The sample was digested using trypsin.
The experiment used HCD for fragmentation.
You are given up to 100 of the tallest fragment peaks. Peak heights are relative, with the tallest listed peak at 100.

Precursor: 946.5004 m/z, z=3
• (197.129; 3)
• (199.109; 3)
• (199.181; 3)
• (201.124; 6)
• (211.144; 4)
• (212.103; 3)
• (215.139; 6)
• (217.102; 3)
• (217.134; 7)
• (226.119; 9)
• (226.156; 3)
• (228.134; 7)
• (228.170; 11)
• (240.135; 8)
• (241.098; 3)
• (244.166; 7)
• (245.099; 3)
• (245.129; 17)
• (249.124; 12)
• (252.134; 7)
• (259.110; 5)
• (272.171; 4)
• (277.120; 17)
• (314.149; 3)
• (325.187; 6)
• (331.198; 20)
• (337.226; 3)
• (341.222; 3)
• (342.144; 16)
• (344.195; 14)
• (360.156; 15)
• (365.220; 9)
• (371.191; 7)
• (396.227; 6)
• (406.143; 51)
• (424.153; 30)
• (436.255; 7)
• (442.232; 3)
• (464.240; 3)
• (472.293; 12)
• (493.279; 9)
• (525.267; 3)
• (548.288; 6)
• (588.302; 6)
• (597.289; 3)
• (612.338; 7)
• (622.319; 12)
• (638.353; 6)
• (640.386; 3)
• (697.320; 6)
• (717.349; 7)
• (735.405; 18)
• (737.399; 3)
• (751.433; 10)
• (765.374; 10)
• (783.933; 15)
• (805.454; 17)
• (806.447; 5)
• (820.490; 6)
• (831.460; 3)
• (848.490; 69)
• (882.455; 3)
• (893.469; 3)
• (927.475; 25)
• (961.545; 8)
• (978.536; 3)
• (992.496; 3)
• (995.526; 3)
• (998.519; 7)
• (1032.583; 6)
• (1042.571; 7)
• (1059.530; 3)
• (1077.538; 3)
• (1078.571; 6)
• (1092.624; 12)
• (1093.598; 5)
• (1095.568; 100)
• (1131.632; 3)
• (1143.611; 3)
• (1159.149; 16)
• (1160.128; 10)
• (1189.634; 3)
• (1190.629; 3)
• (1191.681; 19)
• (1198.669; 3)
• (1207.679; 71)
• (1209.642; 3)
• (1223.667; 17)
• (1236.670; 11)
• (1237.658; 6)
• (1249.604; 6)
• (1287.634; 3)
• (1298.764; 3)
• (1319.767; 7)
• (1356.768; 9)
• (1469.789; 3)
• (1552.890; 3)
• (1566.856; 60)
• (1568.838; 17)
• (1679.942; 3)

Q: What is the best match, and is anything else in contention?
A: EFM[Oxidation]PPGLQELIPFVKPAPIEQEPSK, probable

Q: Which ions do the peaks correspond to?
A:
211.144 → int IP
217.134 → int PF-CO
226.156 → int KP
228.170 → int VK
245.129 → int PF
249.124 → a2
252.134 → int PPG
259.110 → b2-H2O
277.120 → b2
331.198 → y3
344.195 → int PFV
360.156 → b3-CH4SO
365.220 → int PPGL
371.191 → int LQE
396.227 → int PGLQ
406.143 → b3-H2O
424.153 → b3
442.232 → y4-H2O
464.240 → y8 2+
472.293 → int PFVK
493.279 → int PPGLQ
525.267 → int PGLQE
548.288 → y10 2+
588.302 → y5
597.289 → int PIEQE
612.338 → y11 2+
622.319 → int PPGLQE
638.353 → int PGLQEL
640.386 → int PFVKPA
717.349 → y6
735.405 → y13 2+
783.933 → y14 2+
805.454 → y22 3+
831.460 → y15-H2O 2+
927.475 → y8
961.545 → y17 2+
995.526 → b18-H2O 2+
998.519 → y9
1095.568 → y10
1159.149 → y21 2+
1189.634 → b21 2+
1198.669 → y22-H2O 2+
1207.679 → y22 2+
1223.667 → y11
1469.789 → y13
1566.856 → y14
1679.942 → y15